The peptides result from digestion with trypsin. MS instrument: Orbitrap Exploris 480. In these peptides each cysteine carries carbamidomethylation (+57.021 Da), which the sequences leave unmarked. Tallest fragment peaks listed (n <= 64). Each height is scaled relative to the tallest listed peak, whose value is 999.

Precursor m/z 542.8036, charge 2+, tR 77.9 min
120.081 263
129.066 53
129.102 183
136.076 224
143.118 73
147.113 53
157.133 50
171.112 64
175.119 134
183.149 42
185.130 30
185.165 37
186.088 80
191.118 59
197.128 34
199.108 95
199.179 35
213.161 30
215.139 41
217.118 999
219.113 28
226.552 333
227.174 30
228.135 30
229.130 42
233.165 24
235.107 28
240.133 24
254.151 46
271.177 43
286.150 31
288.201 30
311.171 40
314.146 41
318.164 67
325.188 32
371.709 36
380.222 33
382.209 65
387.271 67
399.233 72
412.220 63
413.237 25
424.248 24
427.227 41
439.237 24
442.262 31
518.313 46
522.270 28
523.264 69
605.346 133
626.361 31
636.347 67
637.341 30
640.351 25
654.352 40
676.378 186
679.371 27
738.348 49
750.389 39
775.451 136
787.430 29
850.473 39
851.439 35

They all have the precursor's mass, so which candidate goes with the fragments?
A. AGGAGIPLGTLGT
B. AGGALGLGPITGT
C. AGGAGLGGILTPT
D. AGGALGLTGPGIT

AGGAGLGGILTPT, labeled C.

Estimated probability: 0.99
Fragment assignments: 129.066 = b2, 186.088 = b3, 199.108 = y2-H2O, 217.118 = y2, 228.135 = internal-GLG, 286.150 = a5, 314.146 = b5, 318.164 = y3, 399.233 = a6, 413.237 = y4-H2O, 427.227 = b6, 523.264 = b8-H2O, 626.361 = a9, 636.347 = b9-H2O, 654.352 = b9, 850.473 = b11-H2O